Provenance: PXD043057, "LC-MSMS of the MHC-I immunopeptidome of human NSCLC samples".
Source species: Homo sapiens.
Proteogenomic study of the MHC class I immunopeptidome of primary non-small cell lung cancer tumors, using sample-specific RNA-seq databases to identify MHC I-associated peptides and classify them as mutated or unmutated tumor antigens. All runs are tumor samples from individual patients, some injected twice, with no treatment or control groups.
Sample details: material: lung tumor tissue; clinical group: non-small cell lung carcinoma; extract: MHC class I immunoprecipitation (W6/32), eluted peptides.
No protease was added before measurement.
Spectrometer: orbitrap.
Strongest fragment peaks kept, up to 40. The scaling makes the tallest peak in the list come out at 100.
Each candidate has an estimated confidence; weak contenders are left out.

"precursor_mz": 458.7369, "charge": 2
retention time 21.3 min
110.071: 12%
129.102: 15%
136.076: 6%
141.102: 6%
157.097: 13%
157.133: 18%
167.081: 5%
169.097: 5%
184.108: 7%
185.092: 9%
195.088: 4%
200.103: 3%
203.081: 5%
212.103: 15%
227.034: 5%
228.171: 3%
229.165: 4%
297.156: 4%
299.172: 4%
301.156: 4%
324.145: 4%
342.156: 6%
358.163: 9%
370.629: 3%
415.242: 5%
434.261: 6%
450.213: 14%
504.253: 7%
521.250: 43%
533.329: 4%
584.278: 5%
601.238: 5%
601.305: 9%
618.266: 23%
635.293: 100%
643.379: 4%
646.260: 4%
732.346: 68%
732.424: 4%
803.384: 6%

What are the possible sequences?
IAPNAGSRM
Estimated probability: 99%

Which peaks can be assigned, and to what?
mz,ion
141.102,internal-AP-28
157.133,a2
169.097,internal-AP
184.108,internal-PN-28
212.103,internal-PN
358.163,y7-17^2+
450.213,y4
521.250,y5
618.266,y6-17
635.293,y6
732.346,y7
803.384,y8

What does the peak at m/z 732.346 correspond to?
The peak at m/z 732.346 is the ion y7, which here means the last 7 residues (PNAGSRM), charge 1+.

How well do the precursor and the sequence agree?
Theoretical m/z 458.7371; mass error -0.4 ppm.

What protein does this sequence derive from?
Peroxisomal multifunctional enzyme type 2 (HSD17B4, P51659), residues 192 to 200.

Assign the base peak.
The peak at m/z 635.293 is the ion y6, which here means the last 6 residues (NAGSRM), charge 1+.